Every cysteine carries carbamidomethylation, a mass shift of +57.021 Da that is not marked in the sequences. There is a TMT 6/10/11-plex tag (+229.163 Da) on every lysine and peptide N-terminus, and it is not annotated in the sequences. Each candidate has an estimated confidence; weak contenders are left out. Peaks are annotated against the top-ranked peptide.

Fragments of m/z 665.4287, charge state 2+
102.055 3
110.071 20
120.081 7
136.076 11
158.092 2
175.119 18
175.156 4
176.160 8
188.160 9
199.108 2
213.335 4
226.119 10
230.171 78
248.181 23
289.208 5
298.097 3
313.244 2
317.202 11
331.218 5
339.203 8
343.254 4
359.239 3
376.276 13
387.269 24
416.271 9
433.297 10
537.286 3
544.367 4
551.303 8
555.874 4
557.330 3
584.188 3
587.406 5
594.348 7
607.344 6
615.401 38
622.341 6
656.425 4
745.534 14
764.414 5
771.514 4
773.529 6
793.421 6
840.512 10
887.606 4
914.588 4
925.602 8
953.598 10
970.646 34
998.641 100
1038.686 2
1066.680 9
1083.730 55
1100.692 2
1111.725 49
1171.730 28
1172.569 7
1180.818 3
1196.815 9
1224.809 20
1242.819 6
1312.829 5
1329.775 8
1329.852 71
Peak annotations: y5 = 557.33, y6 +K = 914.59, b1 +S = 317.20, b2 +V = 416.27, b3 +K = 773.53, b5 +PQ = 998.64, b6 +I = 1111.73, b7 +L = 1224.81, a1 = 289.21, a3 = 745.53, a5 = 970.65, a6 = 1083.73, a7 = 1196.82, p-H2O^2 = 656.43, p = 1329.85, int PQI = 339.20, cleaved tag = 230.17
Candidate: SVKPQILS
Probability correct: 98%
Modified residues: only the fixed ones
Elemental formula: C55[13C]8H110N12[15N]2O16
Intensity explained: 56%
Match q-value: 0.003
Measured neutral mass: 1328.843 Da
Termini: one end was not made by the enzyme

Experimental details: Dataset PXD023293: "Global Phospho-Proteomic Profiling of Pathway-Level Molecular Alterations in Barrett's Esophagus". Organism(s): Homo sapiens. Conditions of this sample: material: esophageal biopsy; multiplexed: Barrett's esophagus, paired adjacent normal and non-Barrett's control biopsies. Digestion: trypsin. Acquisition was done on Q Exactive HF-X. Multiply charged fragments may be listed at their singly charged m/z, since the data were charge-deconvoluted.